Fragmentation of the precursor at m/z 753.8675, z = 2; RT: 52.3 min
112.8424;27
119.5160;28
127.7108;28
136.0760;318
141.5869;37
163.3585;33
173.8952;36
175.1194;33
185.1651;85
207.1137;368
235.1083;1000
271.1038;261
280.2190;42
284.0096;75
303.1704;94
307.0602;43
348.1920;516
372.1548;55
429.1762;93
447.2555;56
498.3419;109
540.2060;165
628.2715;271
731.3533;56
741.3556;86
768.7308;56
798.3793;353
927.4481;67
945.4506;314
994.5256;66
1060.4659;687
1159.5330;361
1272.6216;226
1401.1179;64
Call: YALVDFGLAQGTHD [0.99]
Elemental formula: C68H99N17O22 | Calculated monoisotopic mass: 1505.7151 Da | Share of listed intensity explained: 85% | Species: Homo sapiens
Ions assigned: Imm-Y 136.0760, a2 207.1137, b2 235.1083, y2 271.1038, b3 348.1920, y3 372.1548, y4 429.1762, b4 447.2555, y5-NH3 540.2060, y6 628.2715, y7 741.3556, y8 798.3793, y9-H2O 927.4481, y9 945.4506, y10 1060.4659, y11 1159.5330, y12 1272.6216

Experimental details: The sample was prepared from Homo sapiens. Ions fragmented via HCD.